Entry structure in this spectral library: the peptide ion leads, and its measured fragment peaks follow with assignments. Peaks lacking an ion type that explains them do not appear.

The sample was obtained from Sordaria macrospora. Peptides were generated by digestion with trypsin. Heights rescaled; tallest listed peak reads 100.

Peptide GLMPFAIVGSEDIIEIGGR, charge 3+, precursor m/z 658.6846
143.118 15 a2+
158.093 6 y1-NH3+
171.113 10 b2+
175.119 10 y1+
215.138 6 internal IE-CO
217.133 11 internal PF-CO
232.140 6 y2+
243.134 7 internal IE
245.128 19 internal PF
272.135 6 y3-NH3+
289.162 40 y3+
302.153 4 b3+
316.165 43 internal PFA
332.109 3 internal SED
385.218 3 y4-NH3+
389.130 7 internal GSED
402.246 55 y4+
429.248 21 internal PFAI
447.206 4 internal MPFA
513.278 8 y5-H2O+
528.317 11 internal PFAIV
531.288 94 y5+
585.335 7 internal PFAIVG
589.313 3 a6+
617.313 16 b6+
644.371 100 y6+
730.397 11 b7+
757.455 23 y7+
829.461 4 b8+
872.484 33 y8+
1001.530 13 y9+
1088.563 12 y10+
1127.553 3 y11-H2O+
1145.577 55 y11+
1217.574 6 b12+
1244.651 30 y12+
Confidence: firm

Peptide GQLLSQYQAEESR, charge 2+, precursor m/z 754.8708
169.060 10 b2-NH3+
173.128 37 internal LS-CO
175.119 7 y1+
186.087 59 b2+
201.124 9 internal LS
262.151 7 y2+
299.171 42 b3+
391.195 7 y3+
412.256 4 b4+
520.234 5 y4+
591.272 12 y5+
719.333 19 y6+
882.395 35 y7+
993.421 5 y8-NH3+
1010.454 26 y8+
1097.485 100 y9+
1210.564 37 y10+
1323.661 13 y11+
Confidence: firm

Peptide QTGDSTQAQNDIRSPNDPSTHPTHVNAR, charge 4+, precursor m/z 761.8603
212.103 2 b2-H2O+
213.087 2 b2-NH3+
230.113 5 b2+
360.199 2 y3+
384.152 6 b4-H2O+
385.135 8 b4-NH3+
397.717 6 y7++
423.198 4 internal PSTH
459.268 2 y4+
466.247 1 y8++
472.169 4 b5-NH3+
596.326 4 y5+
600.309 2 y11-NH3++
633.652 2 y17+++
697.373 4 y6+
757.365 9 p-H2O++++
757.608 28 p-NH3++++
794.426 65 y7+
852.739 3 y23+++
853.080 6 y23+++ M+1
881.752 4 y24+++
882.091 7 y24+++ M+1
905.902 16 b17-H2O++
931.484 4 y8+
972.787 1 y27+++
1128.446 2 b11-H2O+
1198.607 5 y11-H2O+
1216.625 100 y11+
1599.712 8 b15+
1898.942 11 y17+
2013.986 3 y18+
2256.081 5 y20+
2455.167 15 y22+
2815.289 20 y26+
Confidence: firm

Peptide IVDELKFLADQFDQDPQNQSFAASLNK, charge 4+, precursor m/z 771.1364
226.118 36 internal PQ
243.108 7 internal QN
244.092 25 internal DQ
244.129 7 y2-NH3+
245.077 10 internal DE
261.156 35 y2+
328.185 11 b3+
340.162 13 internal PQN
358.160 10 internal DEL
359.120 8 internal DQD
374.239 10 y3+
457.231 21 b4+
460.291 5 internal KFLA
461.271 36 y4+
468.219 13 internal PQNQ
506.184 18 internal DQFD
532.307 39 y5+
570.313 7 b5+
603.347 43 y6+
750.417 44 y7+
837.446 100 y8+
845.474 26 b7+
948.473 15 y9-NH3+
958.557 23 b8+
965.503 23 y9+
1029.585 10 b9+
1079.548 43 y10+
1190.577 6 y11-NH3+
1207.590 6 y11+
1272.670 15 b11+
1287.635 29 y12-NH3+
1304.660 41 y12+
1419.736 6 b12+
Confidence: firm

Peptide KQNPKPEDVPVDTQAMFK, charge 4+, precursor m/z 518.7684
147.113 10 y1+
169.133 10 internal VP-CO
197.128 5 internal VP
199.071 3 internal DT-H2O
199.107 3 internal PE-CO
217.082 2 internal DT
226.154 6 internal PK
227.102 7 internal PE
230.113 4 internal TQ
239.150 5 b2-H2O+
240.133 7 b2-NH3+
257.161 3 b2+
276.170 3 y2-H2O+
294.181 20 y2+
301.151 4 internal TQA
312.155 18 internal DVP
327.129 3 internal DTQ-H2O
342.129 17 internal PED
345.140 3 internal DTQ
353.191 3 b3-H2O+
354.176 8 b3-NH3+
371.203 13 b3+
411.728 4 b7++
413.203 5 internal PVDT
416.176 10 internal DTQA
425.220 12 y3+
441.197 8 internal PEDV
483.587 3 b13+++
496.259 32 y4+
509.764 5 b9-H2O++
596.350 6 b5+
607.286 16 y5-NH3+
624.316 11 y5+
666.345 22 internal PKPEDV
681.323 3 y12-H2O++
725.370 22 y6+
780.390 9 b14-NH3++
822.377 14 y7-H2O+
840.390 49 y7+
919.471 7 b8-H2O+
921.445 5 y8-H2O+
937.469 43 b8+
939.460 8 y8+
1018.507 4 y9-H2O+
1019.491 4 y9-NH3+
1019.515 19 b9-NH3+
1036.538 100 b9+
1133.583 22 b10+
1232.661 7 b11+
1347.693 10 b12+
Confidence: firm